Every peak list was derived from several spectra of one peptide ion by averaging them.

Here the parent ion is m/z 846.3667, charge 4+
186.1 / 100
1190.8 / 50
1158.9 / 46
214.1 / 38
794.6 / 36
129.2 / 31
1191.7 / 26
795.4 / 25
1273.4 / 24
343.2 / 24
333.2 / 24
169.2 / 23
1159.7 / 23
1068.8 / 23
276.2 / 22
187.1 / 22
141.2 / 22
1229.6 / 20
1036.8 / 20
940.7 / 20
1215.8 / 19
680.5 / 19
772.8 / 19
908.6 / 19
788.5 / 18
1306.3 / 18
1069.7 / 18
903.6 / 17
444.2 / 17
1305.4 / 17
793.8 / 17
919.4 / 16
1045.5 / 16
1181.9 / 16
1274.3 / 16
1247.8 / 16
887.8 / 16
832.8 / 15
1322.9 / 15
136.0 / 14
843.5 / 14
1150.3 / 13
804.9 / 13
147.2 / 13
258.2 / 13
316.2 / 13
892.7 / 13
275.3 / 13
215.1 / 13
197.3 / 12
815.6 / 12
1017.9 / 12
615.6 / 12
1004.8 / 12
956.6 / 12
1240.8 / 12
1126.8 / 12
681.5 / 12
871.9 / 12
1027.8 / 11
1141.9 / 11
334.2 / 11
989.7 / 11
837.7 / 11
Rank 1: NVEGFQVDNPFTNM(+15.99)HEMM(+15.99)PSHLDFEEQK
Confidence in the match: 40%
Runners-up: NVEGFQVDNPFTNM(+15.99)HEM(+15.99)MPSHLDFEEQK (35%); NVEGFQVDNPFTNMHEM(+15.99)M(+15.99)PSHLDFEEQK (20%)
Same sequence; the site is what is uncertain.
Interpreted peaks for the leading candidate: 186.1 a2, 1190.8 y19(2+), 214.1 b2, 129.2 y1-H2O, 795.4 y6, 343.2 b3, 1068.8 y17(2+) or b18-H2O(2+), 1229.6 y10, 680.5 y5, 908.6 y7, 1305.4 y21(2+), 1045.5 y8, 1247.8 y20(2+), 887.8 y14(2+), 147.2 y1, 258.2 y2-NH3, 275.3 y2, 1017.9 y16(2+), 1141.9 y18(2+)

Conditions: Sample source (organism): Zea mays. Precursor fragmentation: HCD. Fragment tolerance: 0.5 m/z.